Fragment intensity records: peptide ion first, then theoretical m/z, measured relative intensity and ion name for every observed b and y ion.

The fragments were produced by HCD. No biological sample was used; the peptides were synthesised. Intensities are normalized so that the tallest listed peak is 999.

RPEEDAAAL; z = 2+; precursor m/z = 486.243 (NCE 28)
- 132.102;370 = y1
- 203.139;290 = y2
- 254.161;20 = b2
- 314.140;10 = b5^2
- 349.659;60 = b6^2
- 385.177;80 = b7^2
- 420.696;70 = b8^2
- 627.273;90 = b5
- 698.310;330 = b6
- 769.348;999 = b7
- 840.385;699 = b8

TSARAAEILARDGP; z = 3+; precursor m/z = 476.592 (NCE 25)
- 116.071;50 = y1
- 173.092;20 = y2
- 189.087;70 = b2
- 258.132;20 = y5^2
- 279.653;30 = b6^2
- 314.674;260 = y6^2
- 344.175;210 = b7^2
- 371.216;80 = y7^2
- 400.717;110 = b8^2
- 416.225;10 = b4
- 444.220;110 = y4
- 457.259;40 = b9^2
- 487.262;10 = b5
- 515.257;999 = y5
- 558.299;80 = b6
- 570.828;30 = b11^2
- 584.825;20 = y11^2
- 620.344;330 = y12^2
- 628.341;889 = y6
- 656.852;80 = b13^2
- 663.860;230 = y13^2
- 687.342;849 = b7
- 741.425;120 = y7
- 800.426;519 = b8
- 870.468;20 = y8
- 913.510;10 = b9

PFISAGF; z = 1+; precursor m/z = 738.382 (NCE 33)
- 166.086;100 = y1
- 223.108;120 = y2
- 245.128;999 = b2
- 294.145;110 = y3
- 358.213;280 = b3
- 381.177;60 = y4
- 445.245;180 = b4
- 494.261;80 = y5
- 516.282;80 = b5

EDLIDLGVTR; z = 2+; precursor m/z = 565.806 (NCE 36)
- 175.119;130 = y1
- 245.077;539 = b2
- 276.167;70 = y2
- 358.161;140 = b3
- 375.235;40 = y3
- 432.257;420 = y4
- 545.341;679 = y5
- 660.367;999 = y6
- 773.452;350 = y7
- 886.536;110 = y8
- 1001.563;30 = y9

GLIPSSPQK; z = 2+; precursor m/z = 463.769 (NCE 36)
- 147.113;90 = y1
- 171.113;190 = b2
- 275.171;50 = y2
- 284.197;20 = b3
- 322.174;280 = y6^2
- 372.224;669 = y3
- 459.256;220 = y4
- 546.288;250 = y5
- 643.341;999 = y6
- 756.425;40 = y7

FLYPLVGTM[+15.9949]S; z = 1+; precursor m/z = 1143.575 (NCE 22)
- 411.154;20 = y4
- 424.223;30 = b3
- 510.223;160 = y5
- 521.276;20 = b4
- 634.360;80 = b5
- 720.360;999 = y7
- 733.428;579 = b6
- 790.450;90 = b7
- 883.423;250 = y8
- 891.497;100 = b8
- 1038.533;120 = b9